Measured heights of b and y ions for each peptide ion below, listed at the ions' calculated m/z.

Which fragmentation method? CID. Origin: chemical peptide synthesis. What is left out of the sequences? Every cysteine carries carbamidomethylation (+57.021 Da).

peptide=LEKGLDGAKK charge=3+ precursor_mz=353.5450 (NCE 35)
```text
147.11  143 y1
202.14  190 y4²⁺
243.13  95 b2
259.65  190 y5²⁺
275.21  524 y2
316.19  95 y6²⁺
328.68  190 b6²⁺
344.70  667 y7²⁺
346.24  95 y3
371.23  95 b3
392.71  190 b8²⁺
403.27  143 y4
408.75  428 y8²⁺
428.25  238 b4
456.76  238 b9²⁺
473.27  1000 y9²⁺
518.29  48 y5
541.33  95 b5
656.36  95 b6
```

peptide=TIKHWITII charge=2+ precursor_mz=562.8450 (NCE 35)
```text
215.14  90 b2
245.19  70 y2
346.23  40 y3
390.23  50 b6²⁺
440.76  140 b7²⁺
455.78  50 y7²⁺
459.32  20 y4
480.29  80 b4
497.30  1000 b8²⁺
512.32  30 y8²⁺
645.40  20 y5
666.37  60 b5
779.46  310 b6
782.46  30 y6
880.50  130 b7
910.55  60 y7
993.59  50 b8
```

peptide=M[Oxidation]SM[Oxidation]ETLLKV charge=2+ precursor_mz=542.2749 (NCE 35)
```text
235.07  60 b2
246.18  660 y2
359.27  220 y3
382.11  60 b3
425.24  110 y7²⁺
468.76  50 y8²⁺
472.35  140 y4
483.74  240 b8²⁺
511.15  410 b4
573.40  110 y5
612.20  60 b5
702.44  130 y6
725.28  210 b6
838.37  1000 b7
849.48  160 y7
936.51  60 y8
966.46  50 b8
```

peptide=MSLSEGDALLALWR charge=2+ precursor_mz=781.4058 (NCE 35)
```text
332.16  40 b3
361.20  430 y2
419.20  50 b4
474.28  590 y3
545.32  1000 y4
548.24  70 b5
572.31  20 y10²⁺
605.26  30 b6
615.83  20 y11²⁺
658.40  710 y5
672.37  190 y12²⁺
715.89  30 y13²⁺
720.29  100 b7
771.49  370 y6
791.32  30 b8
842.52  280 y7
904.41  200 b9
957.55  210 y8
1014.57  860 y9
1017.49  250 b10
1088.53  190 b11
1143.62  260 y10
1201.61  140 b12
1230.65  360 y11
1343.73  50 y12
1387.69  60 b13
1430.76  10 y13
```